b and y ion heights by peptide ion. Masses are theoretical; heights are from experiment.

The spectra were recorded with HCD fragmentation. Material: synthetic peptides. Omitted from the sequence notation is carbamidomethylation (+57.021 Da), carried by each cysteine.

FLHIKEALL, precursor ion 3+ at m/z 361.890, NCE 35
132.102:100 "y1+"
398.219:98 "b3+"
511.303:20 "b4+"
768.440:12 "b6+"
839.477:11 "b7+"

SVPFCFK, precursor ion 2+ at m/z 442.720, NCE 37
147.113:27 "y1+"
187.108:27 "b2+"
294.181:66 "y2+"
349.670:27 "y5++"
454.212:93 "y3+"
601.280:100 "y4+"
698.333:38 "y5+"

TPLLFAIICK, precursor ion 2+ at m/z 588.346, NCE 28
147.113:18 "y1+"
199.108:36 "b2+"
307.143:28 "y2+"
312.192:53 "b3+"
420.228:22 "y3+"
425.276:44 "b4+"
533.312:14 "y4+"
537.823:59 "y9++"
604.349:39 "y5+"
643.381:9 "b6+"
751.417:100 "y6+"
864.501:62 "y7+"
977.585:40 "y8+"

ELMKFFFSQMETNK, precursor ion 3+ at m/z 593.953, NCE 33
147.113:25 "y1+"
243.134:33 "b2+"
261.156:33 "y2+"
311.647:4 "y5++"
362.203:49 "y3+"
491.246:53 "y4+"
502.269:5 "b4+"
622.286:100 "y5+"
649.338:7 "b5+"
703.842:8 "y11++"
750.345:30 "y6+"
769.363:6 "y12++"
796.406:17 "b6+"
837.377:59 "y7+"
943.475:7 "b7+"
984.445:17 "y8+"
1131.514:5 "y9+"
1278.582:12 "y10+"

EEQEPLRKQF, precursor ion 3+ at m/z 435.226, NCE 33
166.086:35 "y1+"
294.145:8 "y2+"
394.742:100 "y6++"
459.264:10 "y7++"
505.767:10 "b8++"
578.341:14 "y4+"
691.425:20 "y5+"
788.478:57 "y6+"
917.520:8 "y7+"